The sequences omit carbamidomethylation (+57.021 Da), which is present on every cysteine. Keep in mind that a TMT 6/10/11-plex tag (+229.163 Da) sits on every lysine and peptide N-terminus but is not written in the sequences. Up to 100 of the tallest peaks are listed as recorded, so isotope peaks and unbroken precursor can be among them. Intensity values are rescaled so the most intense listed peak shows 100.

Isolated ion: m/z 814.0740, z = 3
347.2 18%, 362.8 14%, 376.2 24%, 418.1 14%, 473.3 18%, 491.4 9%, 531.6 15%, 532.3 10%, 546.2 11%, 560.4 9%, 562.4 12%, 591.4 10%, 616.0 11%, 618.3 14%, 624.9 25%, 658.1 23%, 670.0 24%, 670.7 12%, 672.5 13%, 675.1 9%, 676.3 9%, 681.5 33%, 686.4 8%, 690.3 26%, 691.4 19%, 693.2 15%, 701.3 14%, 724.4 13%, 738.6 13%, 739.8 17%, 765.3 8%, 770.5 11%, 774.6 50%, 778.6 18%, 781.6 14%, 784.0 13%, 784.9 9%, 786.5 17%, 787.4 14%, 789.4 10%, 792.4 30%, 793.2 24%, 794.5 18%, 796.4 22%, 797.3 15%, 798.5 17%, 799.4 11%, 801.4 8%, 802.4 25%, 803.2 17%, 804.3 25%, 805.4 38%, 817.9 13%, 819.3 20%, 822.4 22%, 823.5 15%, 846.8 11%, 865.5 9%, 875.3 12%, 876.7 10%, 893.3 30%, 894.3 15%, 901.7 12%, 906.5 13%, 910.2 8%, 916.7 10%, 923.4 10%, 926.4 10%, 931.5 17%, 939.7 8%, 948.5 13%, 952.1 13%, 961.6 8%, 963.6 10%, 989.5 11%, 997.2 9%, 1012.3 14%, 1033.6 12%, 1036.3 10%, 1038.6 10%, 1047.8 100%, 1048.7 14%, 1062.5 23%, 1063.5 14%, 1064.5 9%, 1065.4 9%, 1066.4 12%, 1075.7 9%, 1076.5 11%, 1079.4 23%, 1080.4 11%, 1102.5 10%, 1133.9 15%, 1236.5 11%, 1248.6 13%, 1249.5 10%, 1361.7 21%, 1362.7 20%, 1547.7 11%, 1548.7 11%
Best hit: TFLVESGVGELWAEM(+15.99)QAGDR (secure, 99%)
PTMs: oxidation on M15
Formula: C104[13C]4H167N26[15N]O35S
Monoisotopic mass: 2439.1943 Da
Intensity explained: 42%
Cleavages seen: 14 of 19
Precursor neutral mass: 2439.200 Da
Order taken from the database: T1-L3, G9-E10, G18-R20
Fragment matches: 347.2 -> y3, 418.1 -> y4, 546.2 -> y5, 693.2 -> y6, 822.4 -> y7, 893.3 -> y8, 1079.4 -> y9, 591.4 -> b3, 690.3 -> b4, 819.3 -> b5, 906.5 -> b6, 963.6 -> b7, 1062.5 -> b8, 1248.6 -> b10, 624.9 -> b10^2, 1361.7 -> b11, 681.5 -> b11^2, 1547.7 -> b12, 774.6 -> b12^2, 1047.8 -> b17^2, 804.3 -> y7-H2O, 805.4 -> y7-NH3, 672.5 -> b4-H2O or b11-H2O^2, 823.5 -> y7 isotope, 894.3 -> y8 isotope, 1063.5 -> b8 isotope, 1080.4 -> y9 isotope, 1249.5 -> b10 isotope, 1362.7 -> b11 isotope, 1548.7 -> b12 isotope

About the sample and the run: Sample source (organism): Homo sapiens. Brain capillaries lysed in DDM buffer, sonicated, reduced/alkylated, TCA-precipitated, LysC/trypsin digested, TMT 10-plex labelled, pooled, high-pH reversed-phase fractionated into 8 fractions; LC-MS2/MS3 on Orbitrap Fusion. Digest: trypsin. The peptide ions were fragmented by CID; the mass spectrometer was Orbitrap Fusion. MS2 resolution: low (0.5 m/z tolerance).